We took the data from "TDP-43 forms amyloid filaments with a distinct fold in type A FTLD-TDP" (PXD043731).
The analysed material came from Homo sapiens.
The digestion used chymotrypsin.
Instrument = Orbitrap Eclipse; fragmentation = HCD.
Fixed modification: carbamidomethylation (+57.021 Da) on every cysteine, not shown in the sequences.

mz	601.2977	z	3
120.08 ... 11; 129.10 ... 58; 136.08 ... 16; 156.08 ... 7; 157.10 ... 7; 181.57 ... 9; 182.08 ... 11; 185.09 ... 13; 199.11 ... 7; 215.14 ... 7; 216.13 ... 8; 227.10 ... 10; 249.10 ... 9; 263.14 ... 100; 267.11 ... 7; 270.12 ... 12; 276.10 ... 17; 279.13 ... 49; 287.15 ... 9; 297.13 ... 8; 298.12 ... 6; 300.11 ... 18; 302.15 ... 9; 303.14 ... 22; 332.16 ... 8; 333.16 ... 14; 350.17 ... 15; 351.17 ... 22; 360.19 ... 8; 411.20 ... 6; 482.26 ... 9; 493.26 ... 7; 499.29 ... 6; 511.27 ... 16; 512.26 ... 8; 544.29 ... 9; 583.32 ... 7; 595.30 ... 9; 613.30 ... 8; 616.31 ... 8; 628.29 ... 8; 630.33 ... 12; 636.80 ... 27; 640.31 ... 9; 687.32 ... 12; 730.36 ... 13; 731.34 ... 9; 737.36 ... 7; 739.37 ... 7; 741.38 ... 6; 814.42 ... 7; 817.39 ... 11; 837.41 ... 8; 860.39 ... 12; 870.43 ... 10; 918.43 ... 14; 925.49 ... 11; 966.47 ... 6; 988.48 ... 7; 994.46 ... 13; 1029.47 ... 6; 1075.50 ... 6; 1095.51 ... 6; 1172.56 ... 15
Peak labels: y2 303.14, y5 616.31, y6 731.34, y7 860.39, y8 988.48, y10 1172.56, b4 499.29, b5 630.33, b7 814.42, b4-NH3 482.26, b5-NH3 613.30, b8-NH3 925.49, b13-H2O^2 741.38, prec-H2O^3 595.30, imm F 120.08
Hits: {"KLEQMPSKEDAIEHF": 0.99}
Monoisotopic mass: 1800.8716 Da
Precursor error: -0.2 ppm
Share of listed intensity explained: 18%
Bonds covered: 7 of 14
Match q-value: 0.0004
Protein match: Poly [ADP-ribose] polymerase 1 (PARP1, P09874)
Organism: Homo sapiens
Precursor neutral mass: 1800.871 Da
Order not shown by the fragments: K1-Q4, P6-S7, A11-E13, H14-F15